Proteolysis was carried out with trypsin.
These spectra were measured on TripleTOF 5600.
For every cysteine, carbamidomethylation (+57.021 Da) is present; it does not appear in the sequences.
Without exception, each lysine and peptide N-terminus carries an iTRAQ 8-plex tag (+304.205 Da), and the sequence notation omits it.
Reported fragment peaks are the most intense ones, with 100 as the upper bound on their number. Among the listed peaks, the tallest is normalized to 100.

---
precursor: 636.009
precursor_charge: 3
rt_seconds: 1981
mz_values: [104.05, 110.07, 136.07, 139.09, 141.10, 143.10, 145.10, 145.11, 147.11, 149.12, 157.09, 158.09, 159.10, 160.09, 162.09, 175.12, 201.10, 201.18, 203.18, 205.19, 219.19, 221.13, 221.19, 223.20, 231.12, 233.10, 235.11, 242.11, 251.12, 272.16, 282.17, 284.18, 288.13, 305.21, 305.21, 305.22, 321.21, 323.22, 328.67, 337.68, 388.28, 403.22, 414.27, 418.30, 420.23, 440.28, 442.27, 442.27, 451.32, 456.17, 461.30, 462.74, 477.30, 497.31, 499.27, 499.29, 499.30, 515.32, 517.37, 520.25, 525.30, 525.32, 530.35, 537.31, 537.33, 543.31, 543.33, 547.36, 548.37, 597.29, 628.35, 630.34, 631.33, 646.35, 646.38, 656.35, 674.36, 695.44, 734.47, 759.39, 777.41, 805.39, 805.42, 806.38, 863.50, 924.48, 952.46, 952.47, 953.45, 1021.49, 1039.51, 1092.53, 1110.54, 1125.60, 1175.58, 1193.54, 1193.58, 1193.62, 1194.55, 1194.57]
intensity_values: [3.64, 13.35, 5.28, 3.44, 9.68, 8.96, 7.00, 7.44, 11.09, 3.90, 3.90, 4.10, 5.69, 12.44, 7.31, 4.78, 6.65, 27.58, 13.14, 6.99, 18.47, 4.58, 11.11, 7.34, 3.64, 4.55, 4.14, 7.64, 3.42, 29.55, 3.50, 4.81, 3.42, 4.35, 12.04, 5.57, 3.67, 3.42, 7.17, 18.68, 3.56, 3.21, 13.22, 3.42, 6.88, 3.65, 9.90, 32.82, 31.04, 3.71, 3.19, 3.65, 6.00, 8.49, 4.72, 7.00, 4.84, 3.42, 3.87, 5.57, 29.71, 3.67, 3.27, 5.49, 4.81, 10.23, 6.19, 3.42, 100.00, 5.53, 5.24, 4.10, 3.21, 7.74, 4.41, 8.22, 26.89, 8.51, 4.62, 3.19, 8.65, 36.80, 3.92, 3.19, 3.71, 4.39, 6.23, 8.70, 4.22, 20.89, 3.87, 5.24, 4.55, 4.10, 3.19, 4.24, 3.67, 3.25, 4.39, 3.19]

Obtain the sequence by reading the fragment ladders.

A precursor at m/z 636.009 with charge 3+ means a neutral mass of 1905.005 Da.

y-ion ladder, read starting at the C-terminus, from H2O plus a proton (19.018):
y1 451.32: +432.30 = K(+304.21)
y2 548.37: +97.05 = P
y3 695.44: +147.07 = F
Difference between MH+ and the last y ion: 1210.57 = an unassigned stretch

The b ladder begins at 1.007 (a proton) and is read from the N-terminus:
b1 442.27: +441.26 = H with the terminal +304.21
b3 674.36: +232.09 = a gap that may be M + T (this step gives no order)
b4 805.39: +131.03 = M
b5 952.47: +147.08 = F
b6 1039.51: +87.04 = S
b7 1110.54: +71.03 = A

b 1110.54 plus y 695.44 differs from the neutral mass plus two protons by 101.04 = T

Combined: H[gap 232.09]MFSATFPK. These steps give only the mass of each gap.

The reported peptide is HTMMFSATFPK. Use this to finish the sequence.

TM weighs 232.088, for the gap of 232.09.
Its calculated mass is 1905.010 Da, and the precursor gives 1905.005.

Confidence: 0.99
Explained peaks: {"104.05": "imm M", "110.07": "imm H", "233.10": "int TM", "235.11": "int FS", "272.16": "b2++", "305.21": "intact tag", "328.67": "b3-H2O++", "337.68": "b3++", "414.27": "a1+", "442.27": "b1+", "451.32": "y1+", "515.32": "a2+", "520.25": "b6++", "525.30": "b2-H2O+", "548.37": "y2+", "597.29": "b8-H2O++", "630.34": "parent-NH3+++", "646.35": "a3+", "656.35": "b3-H2O+", "674.36": "b3+", "695.44": "y3+", "777.41": "a4+", "805.39": "b4+", "952.47": "b5+", "1021.49": "b6-H2O+", "1039.51": "b6+", "1092.53": "b7-H2O+", "1110.54": "b7+", "1193.58": "b8-H2O+"}